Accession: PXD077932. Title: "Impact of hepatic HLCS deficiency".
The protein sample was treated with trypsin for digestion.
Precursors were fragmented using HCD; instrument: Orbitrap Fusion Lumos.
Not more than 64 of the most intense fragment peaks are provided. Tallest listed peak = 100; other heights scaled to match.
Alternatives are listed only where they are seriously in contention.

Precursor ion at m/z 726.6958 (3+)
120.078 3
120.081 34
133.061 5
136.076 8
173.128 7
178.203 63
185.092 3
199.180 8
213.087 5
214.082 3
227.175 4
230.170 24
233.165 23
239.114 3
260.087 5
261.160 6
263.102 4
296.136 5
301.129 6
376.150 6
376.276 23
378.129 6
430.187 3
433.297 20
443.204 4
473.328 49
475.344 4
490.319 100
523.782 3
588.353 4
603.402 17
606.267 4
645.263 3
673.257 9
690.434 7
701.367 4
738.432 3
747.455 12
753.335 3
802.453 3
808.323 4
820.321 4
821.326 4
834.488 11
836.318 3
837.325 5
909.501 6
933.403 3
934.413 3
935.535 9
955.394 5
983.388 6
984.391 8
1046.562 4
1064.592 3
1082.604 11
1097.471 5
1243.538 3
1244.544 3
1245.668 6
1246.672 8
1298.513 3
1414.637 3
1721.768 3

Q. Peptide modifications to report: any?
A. Yes, this peptide carries a TMT 6/10/11-plex tag on K18.

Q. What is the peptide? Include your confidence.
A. IFDDFGTHYFTSGSLGGK[TMT6plex]
Reliability: near certain, 99%
Runners-up: none found

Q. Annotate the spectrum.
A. 490.319 y3; 120.081 immonium F; 230.170 tag ion; 233.165 a2; 376.276 y1; 433.297 y2; 603.402 y4; 747.455 y6; 834.488 y7; 1082.604 y9; 935.535 y8; 1246.672 y10 isotope; 136.076 immonium Y; 690.434 y5; 1245.668 y10; 378.129 FDD internal; 301.129 HY internal; 261.160 b2; 296.136 GTH internal; 263.102 FD internal; 443.204 FGTH internal; 1244.544 b10 isotope; 239.114 TH internal; 1064.592 y9-H2O; 1243.538 b10; 933.403 b8